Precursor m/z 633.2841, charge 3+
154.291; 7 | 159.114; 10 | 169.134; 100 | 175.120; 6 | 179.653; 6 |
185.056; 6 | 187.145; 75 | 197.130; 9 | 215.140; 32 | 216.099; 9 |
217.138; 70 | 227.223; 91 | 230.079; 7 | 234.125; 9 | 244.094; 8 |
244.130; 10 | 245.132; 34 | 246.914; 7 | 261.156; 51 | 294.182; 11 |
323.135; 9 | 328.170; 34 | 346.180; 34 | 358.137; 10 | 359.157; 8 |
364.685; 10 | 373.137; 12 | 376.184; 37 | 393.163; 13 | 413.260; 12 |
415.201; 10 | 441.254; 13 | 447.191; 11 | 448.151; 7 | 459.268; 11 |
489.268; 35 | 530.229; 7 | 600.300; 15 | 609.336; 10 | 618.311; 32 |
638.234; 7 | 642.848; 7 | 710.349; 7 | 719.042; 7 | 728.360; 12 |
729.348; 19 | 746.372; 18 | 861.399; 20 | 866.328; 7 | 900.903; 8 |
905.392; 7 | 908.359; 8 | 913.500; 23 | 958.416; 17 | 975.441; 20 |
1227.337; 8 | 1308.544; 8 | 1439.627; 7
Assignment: LMTIMDSMNDQELDNK
Reliability: 0.99
Close rivals: none
Mods: none
Elemental formula: C76H128N20O30S3
Cleavages seen: 11 of 15
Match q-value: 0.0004
From protein: Signal recognition particle subunit SRP54 (srp54, Q7ZVN5)
Protein's organism: Danio rerio
Measured neutral mass: 1896.830 Da
Stretches of unproven order: L1-M2, D6-M8, N15-K16
Peak assignments: y2 261.156, y3 376.184, y4 489.268, y5 618.311, y6 746.372, y7 861.399, y8 975.441, y11 1308.544, b2 245.132, b3 346.180, b4 459.268, y2-NH3 244.130, y3-NH3 359.157, y5-H2O 600.300, y6-H2O 728.360, y6-NH3 729.348, y6-H2O^2 364.685, y8-NH3 958.416, b3-H2O 328.170, b4-H2O 441.254, b8-H2O 905.392, a2 217.138, int TI-CO 187.145, int TI-H2O 197.130, int TI 215.140, int DQ-CO 216.099, int ND 230.079, int DQ 244.094, int NDQ 358.137, int DQE 373.137, int IMDS 447.191, int DSMN 448.151

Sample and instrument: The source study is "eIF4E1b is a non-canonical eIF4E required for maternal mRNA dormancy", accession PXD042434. Material from Danio rerio was analysed. Anti-GFP agarose immunoprecipitation from oocyte or embryo lysates, on-bead tryptic digestion; nanoLC (PepMap C18, 120 min gradient) on Orbitrap Exploris 480 or Orbitrap Eclipse with FAIMS, data-dependent acquisition. Proteins were proteolysed with trypsin. Peptide fragmentation: HCD.